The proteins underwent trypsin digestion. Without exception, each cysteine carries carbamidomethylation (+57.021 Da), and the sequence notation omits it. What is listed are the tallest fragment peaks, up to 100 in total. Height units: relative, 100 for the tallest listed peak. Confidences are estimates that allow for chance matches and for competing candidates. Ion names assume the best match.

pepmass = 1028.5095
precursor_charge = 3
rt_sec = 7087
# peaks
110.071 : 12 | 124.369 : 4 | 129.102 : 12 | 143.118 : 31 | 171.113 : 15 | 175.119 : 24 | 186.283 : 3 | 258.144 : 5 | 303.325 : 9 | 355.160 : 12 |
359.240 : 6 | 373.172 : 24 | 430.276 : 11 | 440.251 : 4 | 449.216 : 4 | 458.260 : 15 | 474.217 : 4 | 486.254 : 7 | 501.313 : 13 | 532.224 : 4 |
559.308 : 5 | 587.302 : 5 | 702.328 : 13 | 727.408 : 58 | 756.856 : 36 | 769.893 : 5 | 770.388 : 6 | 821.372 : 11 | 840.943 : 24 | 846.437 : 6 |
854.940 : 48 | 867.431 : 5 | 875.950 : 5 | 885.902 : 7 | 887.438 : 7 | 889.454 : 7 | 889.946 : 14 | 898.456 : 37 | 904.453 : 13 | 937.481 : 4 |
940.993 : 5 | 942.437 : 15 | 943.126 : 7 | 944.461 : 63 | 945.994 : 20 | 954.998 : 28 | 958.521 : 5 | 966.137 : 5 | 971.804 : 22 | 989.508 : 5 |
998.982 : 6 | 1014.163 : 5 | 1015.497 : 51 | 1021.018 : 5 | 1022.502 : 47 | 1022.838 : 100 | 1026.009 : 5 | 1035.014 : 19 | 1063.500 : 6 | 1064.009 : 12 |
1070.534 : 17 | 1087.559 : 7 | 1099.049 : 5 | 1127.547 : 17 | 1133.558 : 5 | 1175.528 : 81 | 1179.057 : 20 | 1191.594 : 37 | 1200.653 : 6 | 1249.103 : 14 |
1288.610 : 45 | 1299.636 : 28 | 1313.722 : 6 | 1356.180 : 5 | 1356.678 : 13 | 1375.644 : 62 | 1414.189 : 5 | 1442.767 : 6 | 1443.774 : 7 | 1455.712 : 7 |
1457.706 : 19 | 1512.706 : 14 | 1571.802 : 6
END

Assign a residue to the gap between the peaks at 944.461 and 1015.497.
The spacing of 71.036 matches alanine (A), whose residue mass is 71.037.

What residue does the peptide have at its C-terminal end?
It is arginine (R).

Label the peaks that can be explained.
175.119 = y1, 359.240 = y3, 430.276 = y4, 501.313 = y5, 727.408 = y7, 887.438 = y8, 944.461 = y9, 1015.497 = y10, 1175.528 = y11, 1288.610 = y12, 1375.644 = y13, 1512.706 = y14, 756.856 = y14^2, 821.372 = y15^2, 885.902 = y16^2, 942.437 = y17^2, 998.982 = y18^2, 1063.500 = y19^2, 1127.547 = y20^2, 1191.594 = y21^2, 1249.103 = y22^2, 1299.636 = y23^2, 1356.180 = y24^2, 971.804 = y26^3, 171.113 = b2, 258.144 = b3, 373.172 = b4, 486.254 = b5, 587.302 = b6, 702.328 = b7, 958.521 = b9, 1087.559 = b10, 1200.653 = b11, 1313.722 = b12, 1442.767 = b13, 1571.802 = b14, 854.940 = b15^2, 898.456 = b16^2, 954.998 = b17^2, 1035.014 = b18^2, 1070.534 = b19^2, 1099.049 = b20^2, 1179.057 = b21^2, 355.160 = b4-H2O, 889.454 = b16-H2O^2, 889.946 = b16-NH3^2, 945.994 = b17-H2O^2, 1026.009 = b18-H2O^2, 143.118 = a2, 458.260 = a5, 559.308 = a6, 1022.502 = precursor-H2O^3, 1022.838 = precursor-NH3^3, 110.071 = immonium H, 1064.009 = y19^2+i, 1356.678 = y24^2+i, 1443.774 = b13+i

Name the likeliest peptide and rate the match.
GISDLTDKKEILEEHSLCAGCPEAAALR
Match probability: 99%